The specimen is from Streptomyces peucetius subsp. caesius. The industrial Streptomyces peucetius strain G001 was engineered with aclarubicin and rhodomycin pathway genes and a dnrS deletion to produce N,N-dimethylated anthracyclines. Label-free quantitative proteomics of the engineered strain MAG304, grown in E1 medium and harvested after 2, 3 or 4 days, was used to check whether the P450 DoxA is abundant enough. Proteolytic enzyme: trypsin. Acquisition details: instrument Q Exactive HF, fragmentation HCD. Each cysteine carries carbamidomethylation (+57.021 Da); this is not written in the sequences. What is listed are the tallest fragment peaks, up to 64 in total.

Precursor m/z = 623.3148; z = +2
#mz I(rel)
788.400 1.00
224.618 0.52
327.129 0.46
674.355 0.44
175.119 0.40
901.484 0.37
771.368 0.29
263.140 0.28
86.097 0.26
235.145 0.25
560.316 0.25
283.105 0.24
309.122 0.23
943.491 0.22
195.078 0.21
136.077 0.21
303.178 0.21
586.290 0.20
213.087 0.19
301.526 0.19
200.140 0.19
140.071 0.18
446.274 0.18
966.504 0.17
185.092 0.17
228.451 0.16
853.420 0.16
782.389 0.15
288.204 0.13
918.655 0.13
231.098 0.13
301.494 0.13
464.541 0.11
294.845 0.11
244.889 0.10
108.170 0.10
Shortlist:
- ETNLNNNSALR (confident)
Mods: none; Formula: C49H84N18O20; Theoretical neutral mass: 1244.6109 Da; Precursor error: +3.3 ppm; Bonds covered: 8 of 10; Organism: Streptomyces peucetius; Stretches of unproven order: E1-T2, S8-A9
Assignments: immonium L/I (86.097) | y1 (175.119) | b2-18 (213.087) | b2 (231.098) | y2 (288.204) | b3-18 (327.129) | y4 (446.274) | y5 (560.316) | y6 (674.355) | y7-17 (771.368) | y7 (788.400) | y8 (901.484)